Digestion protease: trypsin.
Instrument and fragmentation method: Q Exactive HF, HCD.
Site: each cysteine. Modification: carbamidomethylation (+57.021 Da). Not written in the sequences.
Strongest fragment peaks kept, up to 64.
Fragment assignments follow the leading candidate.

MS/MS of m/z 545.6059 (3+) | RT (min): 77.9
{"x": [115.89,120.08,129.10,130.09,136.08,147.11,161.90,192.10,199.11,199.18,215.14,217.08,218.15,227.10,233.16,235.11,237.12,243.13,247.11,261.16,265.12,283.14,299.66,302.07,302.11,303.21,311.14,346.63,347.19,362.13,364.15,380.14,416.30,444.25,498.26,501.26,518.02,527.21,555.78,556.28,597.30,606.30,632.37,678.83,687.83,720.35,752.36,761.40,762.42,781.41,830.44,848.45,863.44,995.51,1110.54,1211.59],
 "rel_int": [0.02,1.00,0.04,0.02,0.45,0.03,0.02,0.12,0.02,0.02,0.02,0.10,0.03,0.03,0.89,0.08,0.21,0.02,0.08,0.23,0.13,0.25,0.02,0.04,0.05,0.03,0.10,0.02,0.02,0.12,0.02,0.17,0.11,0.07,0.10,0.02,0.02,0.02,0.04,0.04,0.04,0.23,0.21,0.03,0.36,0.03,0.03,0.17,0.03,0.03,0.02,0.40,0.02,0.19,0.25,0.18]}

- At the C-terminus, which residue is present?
  Lysine, written K.

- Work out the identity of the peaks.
  imm. F 120.08 | y1-H2O 129.10 | y1-NH3 130.09 | imm. Y 136.08 | y1 147.11 | TD internal 217.08 | a2 233.16 | FS internal 235.11 | YT-CO internal 237.12 | YT-H2O internal 247.11 | b2 261.16 | YT internal 265.12 | FY-CO internal 283.14 | y2 303.21 | FY internal 311.14 | YTD-H2O internal 362.13 | TDF internal 364.15 | YTD internal 380.14 | y3 416.30 | y8++ 498.26 | y9++ 555.78 | y9++ 13C 556.28 | y10-H2O++ 597.30 | y10++ 606.30 | y5 632.37 | y11-H2O++ 678.83 | y11++ 687.83 | y12-H2O++ 752.36 | y7-H2O 830.44 | y7 848.45 | y8 995.51 | y9 1110.54 | y10 1211.59

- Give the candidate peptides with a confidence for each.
  #1 LFYTDFSESELRK [99%]

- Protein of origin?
  Threonine synthase (BSQ49_00340, A0A3S6QLX5, Liquorilactobacillus hordei), residues 63 to 75.